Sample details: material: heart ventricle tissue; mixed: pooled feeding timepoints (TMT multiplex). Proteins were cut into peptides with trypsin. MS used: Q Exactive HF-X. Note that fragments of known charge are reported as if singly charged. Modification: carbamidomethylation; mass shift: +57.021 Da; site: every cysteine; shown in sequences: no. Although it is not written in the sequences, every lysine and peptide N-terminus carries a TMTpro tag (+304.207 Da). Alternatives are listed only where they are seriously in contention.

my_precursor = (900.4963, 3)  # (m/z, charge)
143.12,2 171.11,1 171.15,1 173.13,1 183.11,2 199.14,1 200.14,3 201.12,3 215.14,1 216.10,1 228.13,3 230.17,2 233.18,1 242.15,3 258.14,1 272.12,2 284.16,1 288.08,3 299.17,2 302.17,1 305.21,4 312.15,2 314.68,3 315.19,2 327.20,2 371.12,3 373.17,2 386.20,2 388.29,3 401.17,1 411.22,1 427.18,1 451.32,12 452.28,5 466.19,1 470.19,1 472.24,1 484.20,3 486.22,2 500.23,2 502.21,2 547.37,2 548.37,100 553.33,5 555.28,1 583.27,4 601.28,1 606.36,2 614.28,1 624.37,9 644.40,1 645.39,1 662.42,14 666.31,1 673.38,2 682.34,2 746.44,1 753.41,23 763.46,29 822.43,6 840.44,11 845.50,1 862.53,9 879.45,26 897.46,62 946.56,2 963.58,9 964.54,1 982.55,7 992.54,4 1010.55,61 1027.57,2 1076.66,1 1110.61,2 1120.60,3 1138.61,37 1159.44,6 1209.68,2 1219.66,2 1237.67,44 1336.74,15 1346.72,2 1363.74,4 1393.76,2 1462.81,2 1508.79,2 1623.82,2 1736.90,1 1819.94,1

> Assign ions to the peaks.
143.12 = internal GI-CO | 171.11 = internal GI | 171.15 = internal VV-CO | 173.13 = internal TV-CO | 183.11 = internal TV-H2O | 199.14 = internal VV | 200.14 = internal QV-CO | 201.12 = internal TV | 215.14 = internal LT | 216.10 = internal TN | 228.13 = internal QV | 242.15 = internal IQ | 258.14 = internal SGI | 272.12 = internal VGD | 284.16 = internal TVT-H2O | 288.08 = internal GDD | 299.17 = internal GIQ | 302.17 = internal TVT | 305.21 = whole tag | 327.20 = internal QVV | 386.20 = internal SGIQ | 401.17 = internal GDDL | 451.32 = y1 | 452.28 = b1 | 548.37 = y2 | 553.33 = b2 | 606.36 = b3-H2O | 624.37 = b3 | 644.40 = y3-H2O | 645.39 = y3-NH3 | 662.42 = y3 | 746.44 = y4-NH3 | 753.41 = b4 | 763.46 = y4 | 822.43 = b5-H2O | 840.44 = b5 | 862.53 = y5 | 879.45 = b6-H2O | 897.46 = b6 | 946.56 = y6-NH3 | 963.58 = y6 | 982.55 = a7 | 992.54 = b7-H2O | 1010.55 = b7 | 1076.66 = y7 | 1110.61 = a8 | 1120.60 = b8-H2O | 1138.61 = b8 | 1209.68 = a9 | 1219.66 = b9-H2O | 1237.67 = b9 | 1336.74 = b10 | 1346.72 = y10-NH3 | 1363.74 = y10 | 1393.76 = b11 | 1462.81 = y11 | 1508.79 = b12 | 1623.82 = b13 | 1736.90 = b14 | 1819.94 = b15-H2O

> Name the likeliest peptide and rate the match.
FTAESGIQVVGDDLTVTNPK - confident, 99%